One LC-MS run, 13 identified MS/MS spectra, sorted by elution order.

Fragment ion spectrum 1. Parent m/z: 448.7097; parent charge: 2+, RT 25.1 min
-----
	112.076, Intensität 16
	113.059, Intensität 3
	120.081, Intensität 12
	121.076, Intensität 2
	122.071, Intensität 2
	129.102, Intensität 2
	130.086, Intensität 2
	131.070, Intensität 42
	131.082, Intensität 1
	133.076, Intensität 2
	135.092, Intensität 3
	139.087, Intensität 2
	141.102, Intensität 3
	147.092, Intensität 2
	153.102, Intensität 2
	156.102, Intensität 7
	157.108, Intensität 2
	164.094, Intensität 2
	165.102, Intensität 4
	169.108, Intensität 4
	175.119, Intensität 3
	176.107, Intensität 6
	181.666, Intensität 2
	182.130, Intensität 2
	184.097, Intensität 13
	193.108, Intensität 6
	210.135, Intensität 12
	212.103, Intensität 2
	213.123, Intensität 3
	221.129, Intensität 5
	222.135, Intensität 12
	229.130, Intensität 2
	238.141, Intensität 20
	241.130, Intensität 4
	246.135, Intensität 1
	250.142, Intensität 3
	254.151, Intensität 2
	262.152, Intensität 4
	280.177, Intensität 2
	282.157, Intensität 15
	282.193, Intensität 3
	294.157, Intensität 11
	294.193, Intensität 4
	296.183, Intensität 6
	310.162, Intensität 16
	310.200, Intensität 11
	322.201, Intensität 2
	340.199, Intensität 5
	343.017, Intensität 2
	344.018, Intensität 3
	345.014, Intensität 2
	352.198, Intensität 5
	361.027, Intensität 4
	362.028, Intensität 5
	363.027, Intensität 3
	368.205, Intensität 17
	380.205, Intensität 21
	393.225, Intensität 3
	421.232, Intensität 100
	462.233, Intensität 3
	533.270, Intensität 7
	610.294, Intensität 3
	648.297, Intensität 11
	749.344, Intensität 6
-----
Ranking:
1. FTDAAESR (confidence 0.90)
What each peak is: 120.081 [F immonium], 157.108 [y1-H2O], 175.119 [y1], 221.129 [a2], 262.152 [y2], 462.233 [y4], 533.270 [y5], 648.297 [y6], 749.344 [y7]

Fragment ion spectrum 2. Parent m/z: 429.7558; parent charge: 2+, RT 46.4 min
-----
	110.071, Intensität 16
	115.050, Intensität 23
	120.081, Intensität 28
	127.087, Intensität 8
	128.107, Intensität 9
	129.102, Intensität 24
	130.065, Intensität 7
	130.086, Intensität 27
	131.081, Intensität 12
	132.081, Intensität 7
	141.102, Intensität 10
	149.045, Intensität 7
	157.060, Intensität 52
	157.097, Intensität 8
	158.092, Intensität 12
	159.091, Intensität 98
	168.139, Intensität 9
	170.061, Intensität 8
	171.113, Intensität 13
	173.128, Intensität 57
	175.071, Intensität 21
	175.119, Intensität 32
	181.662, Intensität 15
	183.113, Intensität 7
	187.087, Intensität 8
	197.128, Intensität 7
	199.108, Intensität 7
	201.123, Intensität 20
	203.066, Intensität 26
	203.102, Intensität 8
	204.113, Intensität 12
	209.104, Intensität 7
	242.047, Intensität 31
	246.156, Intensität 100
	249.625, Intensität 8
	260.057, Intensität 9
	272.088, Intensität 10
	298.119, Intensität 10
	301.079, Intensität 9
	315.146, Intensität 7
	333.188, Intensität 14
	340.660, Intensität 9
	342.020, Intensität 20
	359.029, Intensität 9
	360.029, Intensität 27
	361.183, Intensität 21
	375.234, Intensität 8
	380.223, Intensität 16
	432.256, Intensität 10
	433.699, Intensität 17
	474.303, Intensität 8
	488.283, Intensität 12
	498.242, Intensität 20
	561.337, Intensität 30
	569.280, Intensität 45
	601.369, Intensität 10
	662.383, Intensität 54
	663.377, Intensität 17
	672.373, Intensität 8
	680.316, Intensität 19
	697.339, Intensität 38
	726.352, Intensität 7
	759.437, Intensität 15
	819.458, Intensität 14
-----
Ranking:
1. VPTSVLSR (confidence 0.90)
What each peak is: 158.092 [y1-NH3], 175.119 [y1], 197.128 [b2], 375.234 [y3], 380.223 [y7 2+], 474.303 [y4], 561.337 [y5], 662.383 [y6], 759.437 [y7]
Apparently also in the isolation window: SDSLWQAHDAR (3+, m/z 429.20): 203.066 [b2], 246.156 [y2], 361.183 [y3], 498.242 [y4], 569.280 [y5], 697.339 [y6]

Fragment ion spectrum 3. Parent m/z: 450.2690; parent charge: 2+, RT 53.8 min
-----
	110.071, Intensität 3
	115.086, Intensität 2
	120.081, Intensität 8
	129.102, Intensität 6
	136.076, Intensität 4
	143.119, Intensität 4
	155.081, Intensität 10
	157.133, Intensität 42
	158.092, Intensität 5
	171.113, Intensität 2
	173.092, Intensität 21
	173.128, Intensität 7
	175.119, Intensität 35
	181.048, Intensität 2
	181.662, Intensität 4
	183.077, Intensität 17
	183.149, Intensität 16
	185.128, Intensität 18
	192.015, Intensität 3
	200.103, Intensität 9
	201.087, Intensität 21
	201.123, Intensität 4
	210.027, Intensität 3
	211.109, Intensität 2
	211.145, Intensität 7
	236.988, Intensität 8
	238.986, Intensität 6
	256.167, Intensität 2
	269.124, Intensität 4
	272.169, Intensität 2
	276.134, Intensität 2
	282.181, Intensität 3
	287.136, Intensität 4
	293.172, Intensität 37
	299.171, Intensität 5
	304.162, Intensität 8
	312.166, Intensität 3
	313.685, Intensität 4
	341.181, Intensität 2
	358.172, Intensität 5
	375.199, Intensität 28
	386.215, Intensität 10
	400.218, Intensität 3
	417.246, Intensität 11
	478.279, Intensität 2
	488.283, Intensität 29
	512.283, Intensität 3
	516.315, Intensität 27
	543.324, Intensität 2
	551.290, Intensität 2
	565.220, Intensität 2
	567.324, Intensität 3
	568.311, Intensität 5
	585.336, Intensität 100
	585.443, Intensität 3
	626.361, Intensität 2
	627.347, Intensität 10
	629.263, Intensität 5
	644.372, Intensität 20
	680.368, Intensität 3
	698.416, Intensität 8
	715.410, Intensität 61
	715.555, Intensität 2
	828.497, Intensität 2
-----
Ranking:
1. ALAQVIER (confidence 0.99)
What each peak is: 157.133 [a2], 158.092 [y1-NH3], 175.119 [y1], 185.128 [b2], 256.167 [b3], 287.136 [y2-NH3], 299.171 [int. AQV], 304.162 [y2], 313.685 [y5-H2O 2+], 400.218 [y3-NH3], 417.246 [y3], 516.315 [y4], 626.361 [y5-H2O], 627.347 [y5-NH3], 644.372 [y5], 715.410 [y6], 828.497 [y7]
Apparently also in the isolation window: EALPLAER (2+, m/z 449.75): 201.087 [b2], 375.199 [y3], 488.283 [y4], 585.336 [y5], 698.416 [y6]

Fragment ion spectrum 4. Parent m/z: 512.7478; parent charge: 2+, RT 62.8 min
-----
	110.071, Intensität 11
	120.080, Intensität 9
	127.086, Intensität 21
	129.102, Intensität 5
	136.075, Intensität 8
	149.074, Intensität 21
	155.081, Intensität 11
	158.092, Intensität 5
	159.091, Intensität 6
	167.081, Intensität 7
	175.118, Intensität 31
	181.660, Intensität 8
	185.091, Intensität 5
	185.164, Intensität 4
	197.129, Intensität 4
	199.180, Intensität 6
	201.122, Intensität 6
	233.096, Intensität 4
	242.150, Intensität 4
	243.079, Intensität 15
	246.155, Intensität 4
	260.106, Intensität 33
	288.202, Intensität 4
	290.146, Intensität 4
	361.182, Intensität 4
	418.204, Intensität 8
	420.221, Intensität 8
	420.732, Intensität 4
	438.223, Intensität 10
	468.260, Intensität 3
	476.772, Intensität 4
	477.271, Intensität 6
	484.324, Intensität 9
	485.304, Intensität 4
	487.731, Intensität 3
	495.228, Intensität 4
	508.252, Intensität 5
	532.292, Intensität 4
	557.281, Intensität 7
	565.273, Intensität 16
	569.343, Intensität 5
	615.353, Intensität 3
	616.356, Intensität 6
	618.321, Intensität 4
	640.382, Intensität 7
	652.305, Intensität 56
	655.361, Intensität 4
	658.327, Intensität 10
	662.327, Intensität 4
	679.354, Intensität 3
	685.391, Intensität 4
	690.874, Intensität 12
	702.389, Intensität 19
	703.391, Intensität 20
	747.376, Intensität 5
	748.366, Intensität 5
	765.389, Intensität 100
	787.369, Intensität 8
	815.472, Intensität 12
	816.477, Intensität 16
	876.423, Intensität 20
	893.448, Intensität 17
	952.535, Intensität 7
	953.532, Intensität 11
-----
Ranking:
1. MQLSFQDR (confidence 0.99)
What each peak is: 120.080 [F immonium], 158.092 [y1-NH3], 175.118 [y1], 201.122 [int. LS], 242.150 [int. QL], 243.079 [b2-NH3], 260.106 [b2], 290.146 [y2], 418.204 [y3], 438.223 [y7-H2O 2+], 565.273 [y4], 652.305 [y5], 747.376 [y6-H2O], 748.366 [y6-NH3], 765.389 [y6], 876.423 [y7-NH3], 893.448 [y7]
Apparently also in the isolation window: GPADLQHLSQAQLR (3+, m/z 511.94): 155.081 [b2], 288.202 [y2], 615.353 [y5], 702.389 [y6], 815.472 [y7], 952.535 [y8]

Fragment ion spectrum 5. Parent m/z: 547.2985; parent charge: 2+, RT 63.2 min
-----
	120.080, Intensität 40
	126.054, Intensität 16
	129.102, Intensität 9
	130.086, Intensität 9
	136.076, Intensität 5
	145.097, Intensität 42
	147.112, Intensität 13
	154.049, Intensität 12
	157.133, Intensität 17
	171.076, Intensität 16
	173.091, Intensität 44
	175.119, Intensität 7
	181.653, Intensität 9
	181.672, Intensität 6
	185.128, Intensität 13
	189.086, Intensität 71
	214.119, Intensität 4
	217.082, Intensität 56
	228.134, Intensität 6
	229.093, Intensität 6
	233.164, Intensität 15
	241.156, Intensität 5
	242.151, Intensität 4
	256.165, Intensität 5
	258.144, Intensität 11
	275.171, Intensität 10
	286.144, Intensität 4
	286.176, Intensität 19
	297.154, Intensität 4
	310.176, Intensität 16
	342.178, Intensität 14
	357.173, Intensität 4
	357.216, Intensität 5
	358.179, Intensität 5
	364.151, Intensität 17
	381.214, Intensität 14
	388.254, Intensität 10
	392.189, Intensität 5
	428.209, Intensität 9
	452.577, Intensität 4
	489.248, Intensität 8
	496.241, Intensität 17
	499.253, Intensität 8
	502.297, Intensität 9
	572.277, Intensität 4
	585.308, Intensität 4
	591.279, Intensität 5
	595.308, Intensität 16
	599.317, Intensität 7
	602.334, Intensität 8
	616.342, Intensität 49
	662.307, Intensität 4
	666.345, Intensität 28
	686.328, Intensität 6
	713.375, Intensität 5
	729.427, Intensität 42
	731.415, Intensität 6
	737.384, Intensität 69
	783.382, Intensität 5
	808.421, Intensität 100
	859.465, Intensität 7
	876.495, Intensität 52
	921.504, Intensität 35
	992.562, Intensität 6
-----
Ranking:
1. TAIAAAVDAYK (confidence 0.99)
What each peak is: 129.102 [y1-H2O], 130.086 [y1-NH3], 136.076 [Y immonium], 145.097 [a2], 147.112 [y1], 157.133 [int. AI-CO], 173.091 [b2], 185.128 [int. AI], 214.119 [int. AAA], 242.151 [int. AAV], 256.165 [int. AIA], 286.176 [b3], 310.176 [y2], 357.173 [int. AAVD], 357.216 [b4], 381.214 [y3], 496.241 [y4], 595.308 [y5], 666.345 [y6], 713.375 [b8], 737.384 [y7], 808.421 [y8], 921.504 [y9]
Apparently also in the isolation window: SEFLNNLQK (2+, m/z 546.79): 217.082 [b2], 275.171 [y2], 364.151 [b3], 388.254 [y3], 502.297 [y4], 591.279 [b5], 616.342 [y5], 729.427 [y6], 876.495 [y7]

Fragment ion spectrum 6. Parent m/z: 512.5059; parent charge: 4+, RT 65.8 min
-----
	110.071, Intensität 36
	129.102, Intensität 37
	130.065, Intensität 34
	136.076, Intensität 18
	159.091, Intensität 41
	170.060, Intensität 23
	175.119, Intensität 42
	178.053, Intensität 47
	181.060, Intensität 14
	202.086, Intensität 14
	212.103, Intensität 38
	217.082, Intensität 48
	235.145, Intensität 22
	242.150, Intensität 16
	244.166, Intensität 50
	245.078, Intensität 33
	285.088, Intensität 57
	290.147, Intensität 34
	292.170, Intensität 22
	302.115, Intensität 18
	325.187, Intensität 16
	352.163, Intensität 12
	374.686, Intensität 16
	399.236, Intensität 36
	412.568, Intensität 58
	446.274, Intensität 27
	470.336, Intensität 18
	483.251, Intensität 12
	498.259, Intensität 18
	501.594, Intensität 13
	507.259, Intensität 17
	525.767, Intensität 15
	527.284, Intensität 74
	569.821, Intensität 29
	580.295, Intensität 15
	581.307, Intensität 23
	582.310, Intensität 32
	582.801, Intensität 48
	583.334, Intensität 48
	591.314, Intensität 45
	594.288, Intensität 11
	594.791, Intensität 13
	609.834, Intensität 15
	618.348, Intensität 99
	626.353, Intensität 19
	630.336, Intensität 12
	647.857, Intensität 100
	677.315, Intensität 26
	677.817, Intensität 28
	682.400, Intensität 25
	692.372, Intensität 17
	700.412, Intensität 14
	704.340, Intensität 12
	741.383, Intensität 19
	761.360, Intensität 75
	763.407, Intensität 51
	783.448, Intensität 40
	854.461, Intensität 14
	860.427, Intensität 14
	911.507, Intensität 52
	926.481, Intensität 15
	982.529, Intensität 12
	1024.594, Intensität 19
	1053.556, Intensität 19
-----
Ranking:
1. TKDVHIGPSDHVGWLDDR (confidence 0.90)
What each peak is: 110.071 [H immonium], 159.091 [W immonium], 175.119 [y1], 290.147 [y2], 525.767 [b10 2+], 581.307 [b5], 677.315 [y12 2+], 677.817 [y12 2+ iso1], 704.340 [y5], 761.360 [y6], 860.427 [y7]

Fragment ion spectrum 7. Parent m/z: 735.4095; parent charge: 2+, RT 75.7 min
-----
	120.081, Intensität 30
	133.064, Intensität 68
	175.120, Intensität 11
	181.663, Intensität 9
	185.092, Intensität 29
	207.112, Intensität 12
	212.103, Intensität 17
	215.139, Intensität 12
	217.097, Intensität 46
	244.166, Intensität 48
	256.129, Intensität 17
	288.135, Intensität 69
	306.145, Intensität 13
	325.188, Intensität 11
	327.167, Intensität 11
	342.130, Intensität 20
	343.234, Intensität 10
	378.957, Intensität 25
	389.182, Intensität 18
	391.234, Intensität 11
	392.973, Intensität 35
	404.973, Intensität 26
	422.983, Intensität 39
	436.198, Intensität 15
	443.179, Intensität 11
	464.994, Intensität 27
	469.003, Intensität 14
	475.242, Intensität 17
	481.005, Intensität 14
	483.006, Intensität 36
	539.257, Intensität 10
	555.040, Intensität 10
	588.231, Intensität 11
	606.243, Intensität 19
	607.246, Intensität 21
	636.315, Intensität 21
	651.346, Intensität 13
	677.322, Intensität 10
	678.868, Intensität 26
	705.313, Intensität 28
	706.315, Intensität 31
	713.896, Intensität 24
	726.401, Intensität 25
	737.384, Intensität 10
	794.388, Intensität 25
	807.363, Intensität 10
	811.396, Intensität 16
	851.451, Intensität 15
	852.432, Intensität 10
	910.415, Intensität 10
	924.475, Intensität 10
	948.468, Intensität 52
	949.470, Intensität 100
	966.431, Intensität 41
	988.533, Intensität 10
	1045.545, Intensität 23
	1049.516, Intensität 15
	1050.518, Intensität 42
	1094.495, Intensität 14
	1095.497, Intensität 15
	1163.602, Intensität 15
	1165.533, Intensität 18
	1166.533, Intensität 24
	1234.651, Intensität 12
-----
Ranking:
1. LPTLGHTEYAVIR (confidence 0.85)
2. another sequence or form (confidence 0.15)
What each peak is: 175.120 [y1], 678.868 [y12 2+], 726.401 [parent-H2O 2+], 1045.545 [y9]
Apparently also in the isolation window: TTAPSAAPNILAQGDGTSITC(cam)R (3+, m/z 734.70): 436.198 [y3], 636.315 [y5], 794.388 [y7], 811.396 [b9], 924.475 [b10], 966.431 [y9], 1094.495 [y10], 1165.533 [y11]

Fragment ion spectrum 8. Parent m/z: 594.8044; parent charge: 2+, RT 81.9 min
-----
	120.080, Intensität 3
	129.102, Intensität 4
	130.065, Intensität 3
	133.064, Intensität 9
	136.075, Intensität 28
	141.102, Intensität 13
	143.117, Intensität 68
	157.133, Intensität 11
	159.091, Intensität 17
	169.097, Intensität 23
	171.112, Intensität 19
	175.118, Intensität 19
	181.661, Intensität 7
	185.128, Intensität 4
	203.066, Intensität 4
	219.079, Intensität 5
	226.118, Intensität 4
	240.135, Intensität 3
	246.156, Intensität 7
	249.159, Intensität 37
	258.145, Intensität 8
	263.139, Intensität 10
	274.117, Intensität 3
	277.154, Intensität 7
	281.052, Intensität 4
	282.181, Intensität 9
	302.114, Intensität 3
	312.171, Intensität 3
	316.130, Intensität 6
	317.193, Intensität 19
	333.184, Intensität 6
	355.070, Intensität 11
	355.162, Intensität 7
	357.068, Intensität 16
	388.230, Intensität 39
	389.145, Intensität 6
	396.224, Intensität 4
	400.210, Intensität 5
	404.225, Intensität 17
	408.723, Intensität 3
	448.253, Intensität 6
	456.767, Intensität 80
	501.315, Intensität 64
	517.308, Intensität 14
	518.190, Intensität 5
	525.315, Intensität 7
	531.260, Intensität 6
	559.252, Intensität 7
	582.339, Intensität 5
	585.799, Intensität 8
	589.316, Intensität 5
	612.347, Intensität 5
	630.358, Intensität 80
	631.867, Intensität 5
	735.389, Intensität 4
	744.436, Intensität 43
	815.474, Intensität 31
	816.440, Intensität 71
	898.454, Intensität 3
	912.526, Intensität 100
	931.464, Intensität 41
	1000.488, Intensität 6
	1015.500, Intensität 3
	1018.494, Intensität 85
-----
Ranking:
1. GLSDWELAAAR (confidence 0.99)
What each peak is: 143.117 [a2], 157.133 [int. LA-CO], 159.091 [W immonium], 171.112 [b2], 175.118 [y1], 185.128 [int. LA], 203.066 [int. SD], 240.135 [b3-H2O], 246.156 [y2], 258.145 [b3], 274.117 [int. DW-CO], 302.114 [int. DW], 316.130 [int. WE], 317.193 [y3], 355.162 [b4-H2O], 388.230 [y4], 389.145 [int. SDW], 400.210 [y7-NH3 2+], 408.723 [y7 2+], 501.315 [y5], 518.190 [int. SDWE], 531.260 [a5], 559.252 [b5], 585.799 [parent-H2O 2+], 612.347 [y6-H2O], 630.358 [y6], 816.440 [y7], 931.464 [y8], 1000.488 [y9-H2O], 1018.494 [y9]
Apparently also in the isolation window: LYPALNLASAR (2+, m/z 594.84): 277.154 [b2], 404.225 [y4], 517.308 [y5], 744.436 [y7], 815.474 [y8], 912.526 [y9]

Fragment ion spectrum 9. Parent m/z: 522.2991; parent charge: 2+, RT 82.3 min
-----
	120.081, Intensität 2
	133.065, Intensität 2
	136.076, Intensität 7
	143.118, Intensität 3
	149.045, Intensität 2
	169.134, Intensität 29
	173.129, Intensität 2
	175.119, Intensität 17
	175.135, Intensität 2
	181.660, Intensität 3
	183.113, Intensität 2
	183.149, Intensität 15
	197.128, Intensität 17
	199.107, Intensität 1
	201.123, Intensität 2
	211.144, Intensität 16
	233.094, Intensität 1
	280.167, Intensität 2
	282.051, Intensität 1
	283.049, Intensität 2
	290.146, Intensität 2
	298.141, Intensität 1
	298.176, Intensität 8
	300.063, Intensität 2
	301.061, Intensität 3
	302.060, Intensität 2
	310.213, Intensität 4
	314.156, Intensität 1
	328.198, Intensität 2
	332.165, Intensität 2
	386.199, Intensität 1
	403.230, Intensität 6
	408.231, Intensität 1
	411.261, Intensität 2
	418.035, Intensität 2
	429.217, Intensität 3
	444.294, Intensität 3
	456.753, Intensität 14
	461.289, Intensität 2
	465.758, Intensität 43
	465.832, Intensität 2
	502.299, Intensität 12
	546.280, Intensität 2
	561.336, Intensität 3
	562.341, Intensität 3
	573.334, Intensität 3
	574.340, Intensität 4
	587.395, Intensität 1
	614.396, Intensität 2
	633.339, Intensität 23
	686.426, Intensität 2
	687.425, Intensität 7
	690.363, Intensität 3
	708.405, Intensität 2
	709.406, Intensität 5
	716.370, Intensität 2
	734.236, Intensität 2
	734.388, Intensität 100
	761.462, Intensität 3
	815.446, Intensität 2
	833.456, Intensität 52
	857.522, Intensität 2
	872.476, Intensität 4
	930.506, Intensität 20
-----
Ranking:
1. LPVTMVLDR (confidence 0.99)
What each peak is: 169.134 [int. PV-CO], 173.129 [int. VT-CO], 175.119 [y1], 183.113 [int. VT-H2O], 183.149 [a2], 197.128 [int. PV], 201.123 [int. VT], 211.144 [b2], 233.094 [int. TM], 280.167 [int. PVT-H2O], 290.146 [y2], 298.176 [int. PVT], 310.213 [b3], 314.156 [int. VTM-H2O], 332.165 [int. VTM], 403.230 [y3], 408.231 [y7-H2O 2+], 411.261 [b4], 429.217 [int. PVTM], 456.753 [y8-H2O 2+], 465.758 [y8 2+], 502.299 [y4], 633.339 [y5], 716.370 [y6-H2O], 734.388 [y6], 815.446 [y7-H2O], 833.456 [y7], 930.506 [y8]

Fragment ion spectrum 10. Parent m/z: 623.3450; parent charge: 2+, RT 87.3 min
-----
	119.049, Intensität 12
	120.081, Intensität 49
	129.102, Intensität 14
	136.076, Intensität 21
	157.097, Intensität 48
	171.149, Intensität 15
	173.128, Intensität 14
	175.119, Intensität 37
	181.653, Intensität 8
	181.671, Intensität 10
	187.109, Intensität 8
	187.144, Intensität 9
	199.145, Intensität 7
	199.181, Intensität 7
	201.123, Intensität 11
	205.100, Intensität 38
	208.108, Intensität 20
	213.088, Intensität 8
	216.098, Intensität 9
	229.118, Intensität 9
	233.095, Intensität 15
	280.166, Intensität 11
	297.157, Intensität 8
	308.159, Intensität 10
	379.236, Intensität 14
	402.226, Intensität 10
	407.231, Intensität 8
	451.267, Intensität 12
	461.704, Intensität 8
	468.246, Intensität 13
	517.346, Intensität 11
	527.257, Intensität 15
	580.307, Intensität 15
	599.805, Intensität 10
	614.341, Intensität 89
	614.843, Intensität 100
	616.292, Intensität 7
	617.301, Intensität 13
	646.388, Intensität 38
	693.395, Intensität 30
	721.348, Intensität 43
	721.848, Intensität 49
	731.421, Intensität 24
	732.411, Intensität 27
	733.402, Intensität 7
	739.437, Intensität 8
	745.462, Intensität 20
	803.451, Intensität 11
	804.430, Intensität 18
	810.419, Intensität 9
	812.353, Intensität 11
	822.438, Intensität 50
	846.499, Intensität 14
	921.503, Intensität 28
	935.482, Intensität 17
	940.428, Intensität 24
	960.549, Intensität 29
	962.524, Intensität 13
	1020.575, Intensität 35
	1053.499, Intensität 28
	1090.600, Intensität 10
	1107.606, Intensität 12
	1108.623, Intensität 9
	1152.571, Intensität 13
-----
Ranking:
1. QPVVELEYLR (confidence 0.99)
What each peak is: 136.076 [Y immonium], 175.119 [y1], 208.108 [b2-H2O], 308.159 [b3-NH3], 407.231 [b4-NH3], 451.267 [y3], 580.307 [y4], 614.341 [parent-H2O 2+], 614.843 [parent-H2O 2+ iso1], 693.395 [y5], 804.430 [y6-H2O], 822.438 [y6], 921.503 [y7], 1020.575 [y8]
Apparently also in the isolation window: TMIQARPEDAGDVFNTVETIKR (4+, m/z 623.57): 233.095 [b2], 517.346 [y4], 646.388 [y5], 745.462 [y6], 960.549 [y8]

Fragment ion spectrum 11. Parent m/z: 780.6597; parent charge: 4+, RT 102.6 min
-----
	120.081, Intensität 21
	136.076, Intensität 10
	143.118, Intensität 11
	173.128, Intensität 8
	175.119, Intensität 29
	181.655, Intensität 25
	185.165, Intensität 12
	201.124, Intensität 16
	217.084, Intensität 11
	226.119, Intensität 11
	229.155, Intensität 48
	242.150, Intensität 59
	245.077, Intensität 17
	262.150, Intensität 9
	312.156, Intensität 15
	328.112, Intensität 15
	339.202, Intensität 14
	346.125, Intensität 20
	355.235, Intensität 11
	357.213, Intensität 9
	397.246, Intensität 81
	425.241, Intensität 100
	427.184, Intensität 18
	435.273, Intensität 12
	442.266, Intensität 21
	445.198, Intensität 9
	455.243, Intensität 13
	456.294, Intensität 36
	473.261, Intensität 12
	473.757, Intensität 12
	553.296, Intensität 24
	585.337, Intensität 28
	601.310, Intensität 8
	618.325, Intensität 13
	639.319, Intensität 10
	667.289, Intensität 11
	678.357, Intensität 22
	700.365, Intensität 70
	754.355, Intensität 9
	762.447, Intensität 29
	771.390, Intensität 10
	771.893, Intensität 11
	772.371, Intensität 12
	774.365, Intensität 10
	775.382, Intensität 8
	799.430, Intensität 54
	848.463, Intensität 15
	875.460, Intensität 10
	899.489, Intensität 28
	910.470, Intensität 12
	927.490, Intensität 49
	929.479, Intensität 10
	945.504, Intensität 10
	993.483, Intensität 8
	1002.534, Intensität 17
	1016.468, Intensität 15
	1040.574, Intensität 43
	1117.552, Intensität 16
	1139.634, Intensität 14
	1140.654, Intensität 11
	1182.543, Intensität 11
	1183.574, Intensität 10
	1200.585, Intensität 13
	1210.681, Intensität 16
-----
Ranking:
1. VGQANSVLVITAGPHTDQTLDGPGLQDFIR (confidence 0.90)
What each peak is: 120.081 [F immonium], 175.119 [y1], 435.273 [y3], 473.261 [y8 2+], 678.357 [y5], 848.463 [y7], 945.504 [y8], 1002.534 [y9], 1117.552 [y10], 1210.681 [b13]

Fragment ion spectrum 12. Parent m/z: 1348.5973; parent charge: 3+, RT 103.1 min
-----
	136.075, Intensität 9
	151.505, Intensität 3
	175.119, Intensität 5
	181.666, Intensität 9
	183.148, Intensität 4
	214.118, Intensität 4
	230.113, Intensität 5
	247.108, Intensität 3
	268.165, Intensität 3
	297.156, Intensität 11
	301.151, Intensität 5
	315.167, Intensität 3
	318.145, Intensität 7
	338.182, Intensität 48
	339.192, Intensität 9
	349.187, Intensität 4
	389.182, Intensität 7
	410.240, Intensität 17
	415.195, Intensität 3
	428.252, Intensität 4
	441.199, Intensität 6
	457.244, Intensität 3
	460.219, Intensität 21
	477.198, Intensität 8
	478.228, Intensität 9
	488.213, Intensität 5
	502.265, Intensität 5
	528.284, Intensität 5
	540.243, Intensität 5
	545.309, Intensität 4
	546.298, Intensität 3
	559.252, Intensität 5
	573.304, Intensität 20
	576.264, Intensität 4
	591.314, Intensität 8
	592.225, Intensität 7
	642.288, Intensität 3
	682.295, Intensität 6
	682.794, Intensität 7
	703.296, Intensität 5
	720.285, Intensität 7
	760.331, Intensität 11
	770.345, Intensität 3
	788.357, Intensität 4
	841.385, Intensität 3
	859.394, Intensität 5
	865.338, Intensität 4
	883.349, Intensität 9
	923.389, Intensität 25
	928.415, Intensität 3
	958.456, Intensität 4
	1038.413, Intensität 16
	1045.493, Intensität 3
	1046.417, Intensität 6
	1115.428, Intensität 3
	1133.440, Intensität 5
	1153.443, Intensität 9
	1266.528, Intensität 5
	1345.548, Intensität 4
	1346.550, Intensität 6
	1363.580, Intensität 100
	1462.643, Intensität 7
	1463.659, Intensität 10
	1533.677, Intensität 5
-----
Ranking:
1. AAAYTIPSYEDQYYSPDFGAATGAAVPLDDYGYSDYR (confidence 0.90)
What each peak is: 136.075 [Y immonium], 175.119 [y1], 214.118 [b3], 230.113 [int. ATG], 268.165 [int. AVP], 301.151 [int. GAAT], 338.182 [y2], 441.199 [int. PLDD], 460.219 [b5-H2O], 477.198 [int. PSYE], 478.228 [b5], 488.213 [int. PDFGA], 540.243 [y4], 559.252 [int. PDFGAA], 573.304 [b6-H2O], 591.314 [b6], 592.225 [int. PSYED], 682.295 [y11 2+], 682.794 [y11 2+ iso1], 703.296 [y5], 720.285 [int. PSYEDQ], 760.331 [y6], 923.389 [y7], 1038.413 [y8], 1153.443 [y9], 1266.528 [y10], 1345.548 [y11-H2O], 1346.550 [y11-NH3], 1363.580 [y11], 1462.643 [y12], 1463.659 [y12 iso1], 1533.677 [y13]

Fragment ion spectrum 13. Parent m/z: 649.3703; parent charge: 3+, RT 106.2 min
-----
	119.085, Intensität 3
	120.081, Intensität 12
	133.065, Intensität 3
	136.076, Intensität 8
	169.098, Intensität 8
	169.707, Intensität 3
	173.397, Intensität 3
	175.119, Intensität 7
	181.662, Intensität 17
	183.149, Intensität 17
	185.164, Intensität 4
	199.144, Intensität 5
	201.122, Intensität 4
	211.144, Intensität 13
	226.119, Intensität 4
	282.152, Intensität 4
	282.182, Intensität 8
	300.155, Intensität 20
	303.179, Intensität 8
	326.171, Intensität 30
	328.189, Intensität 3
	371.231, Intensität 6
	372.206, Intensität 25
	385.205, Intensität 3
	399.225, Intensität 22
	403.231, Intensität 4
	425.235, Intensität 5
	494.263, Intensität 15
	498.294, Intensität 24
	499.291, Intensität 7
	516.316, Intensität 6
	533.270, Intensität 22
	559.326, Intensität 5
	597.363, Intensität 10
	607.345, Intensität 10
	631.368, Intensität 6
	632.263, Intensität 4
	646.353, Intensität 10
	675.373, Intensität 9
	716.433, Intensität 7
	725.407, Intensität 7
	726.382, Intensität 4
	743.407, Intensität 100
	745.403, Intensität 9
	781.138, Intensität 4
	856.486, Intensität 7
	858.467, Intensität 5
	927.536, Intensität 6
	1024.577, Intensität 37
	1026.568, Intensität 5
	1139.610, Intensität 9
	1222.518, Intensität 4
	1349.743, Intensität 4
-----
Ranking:
1. ADLVVVPLDPALPITEQR (confidence 0.99)
What each peak is: 169.098 [int. PA], 175.119 [y1], 183.149 [int. PL-CO], 199.144 [int. VV], 211.144 [int. PL], 282.182 [int. PAL], 300.155 [b3], 303.179 [y2], 326.171 [int. PLD], 328.189 [int. DLV], 371.231 [a4], 372.206 [y6 2+], 399.225 [b4], 494.263 [int. PLDPA], 498.294 [b5], 533.270 [y4], 597.363 [b6], 607.345 [int. PLDPAL], 646.353 [y5], 675.373 [y12 2+], 726.382 [y6-NH3], 743.407 [y6], 856.486 [y7], 927.536 [y8], 1024.577 [y9], 1139.610 [y10], 1349.743 [y12]

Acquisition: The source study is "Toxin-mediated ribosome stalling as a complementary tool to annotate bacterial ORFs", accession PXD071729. This sample is of Mycobacterium tuberculosis H37Rv origin. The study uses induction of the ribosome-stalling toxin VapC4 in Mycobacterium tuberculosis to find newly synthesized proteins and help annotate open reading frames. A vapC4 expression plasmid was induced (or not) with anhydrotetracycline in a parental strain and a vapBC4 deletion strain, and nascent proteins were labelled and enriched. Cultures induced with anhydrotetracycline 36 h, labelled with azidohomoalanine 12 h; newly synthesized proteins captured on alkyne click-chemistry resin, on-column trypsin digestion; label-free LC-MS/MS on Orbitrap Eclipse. enzyme=trypsin. The instrument in this experiment was Orbitrap Eclipse.